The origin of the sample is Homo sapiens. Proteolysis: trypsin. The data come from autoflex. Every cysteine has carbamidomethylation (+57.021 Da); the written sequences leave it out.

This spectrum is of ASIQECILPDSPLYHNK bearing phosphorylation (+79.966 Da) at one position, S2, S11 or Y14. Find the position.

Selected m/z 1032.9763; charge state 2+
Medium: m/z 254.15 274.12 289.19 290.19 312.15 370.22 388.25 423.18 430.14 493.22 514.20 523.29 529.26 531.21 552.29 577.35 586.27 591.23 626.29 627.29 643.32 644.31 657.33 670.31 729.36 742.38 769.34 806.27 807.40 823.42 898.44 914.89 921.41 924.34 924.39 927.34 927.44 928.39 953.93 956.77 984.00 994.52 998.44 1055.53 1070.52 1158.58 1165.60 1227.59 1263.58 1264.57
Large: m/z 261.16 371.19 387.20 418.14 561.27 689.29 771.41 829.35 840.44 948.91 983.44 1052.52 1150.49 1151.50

The modification is located at S11, i.e. ASIQECILPDS(ph)PLYHNK. S11, not Y14, is consistent with y4 at 561.27 and y6 at 771.41. There is a fit between b5 at 529.26, b6 at 689.29 and y9 at 1150.49 and S11, and none between b5 at 529.26, b6 at 689.29 and y9 at 1150.49 and S2.

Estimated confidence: 99%
Assignments: 254.15 -> b3-H2O, 261.16 -> y2, 371.19 -> internal IQE, 418.14 -> internal QEC, 529.26 -> b5, 561.27 -> y4, 657.33 -> y5-NH3, 689.29 -> b6, 771.41 -> y6, 840.44 -> y7-H3PO4, 898.44 -> b8-NH3, 953.93 -> y15++, 984.00 -> p-H3PO4++, 994.52 -> b9-H2O, 1052.52 -> y9-H3PO4, 1150.49 -> y9, 1151.50 -> y9 iso1, 1165.60 -> y10-H3PO4, 1263.58 -> y10